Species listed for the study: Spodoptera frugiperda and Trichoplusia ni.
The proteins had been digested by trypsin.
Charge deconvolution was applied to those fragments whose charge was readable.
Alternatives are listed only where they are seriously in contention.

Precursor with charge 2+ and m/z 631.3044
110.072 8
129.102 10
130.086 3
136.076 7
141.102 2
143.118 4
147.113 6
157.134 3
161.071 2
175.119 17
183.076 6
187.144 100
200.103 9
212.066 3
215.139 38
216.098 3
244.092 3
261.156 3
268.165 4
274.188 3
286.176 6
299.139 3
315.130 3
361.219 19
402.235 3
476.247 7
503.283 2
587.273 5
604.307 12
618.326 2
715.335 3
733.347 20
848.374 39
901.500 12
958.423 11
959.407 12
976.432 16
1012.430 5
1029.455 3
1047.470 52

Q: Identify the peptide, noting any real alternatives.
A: TLAQDEQDSVR
Confidence: confident

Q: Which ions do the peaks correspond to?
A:
ion	m/z
y1	175.119
a2	187.144
int(AQ)	200.103
b2	215.139
int(QD-CO)	216.098
int(QD)	244.092
b3-H2O	268.165
y2	274.188
b3	286.176
int(AQD)	315.130
y3	361.219
y4	476.247
y5-NH3	587.273
y5	604.307
y6-H2O	715.335
y6	733.347
y7	848.374
y8-H2O	958.423
y8-NH3	959.407
y8	976.432
y9-H2O	1029.455
y9	1047.470

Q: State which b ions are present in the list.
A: b2 and b3.

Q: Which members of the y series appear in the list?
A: y1, y2, y3, y4, y5, y6, y7, y8 and y9.

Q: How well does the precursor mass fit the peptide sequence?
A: Taking 631.3046 as the calculated m/z, the error equals -0.3 ppm.

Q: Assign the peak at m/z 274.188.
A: That peak, m/z 274.188, is y2: the last 2 residues (VR), charge 1+.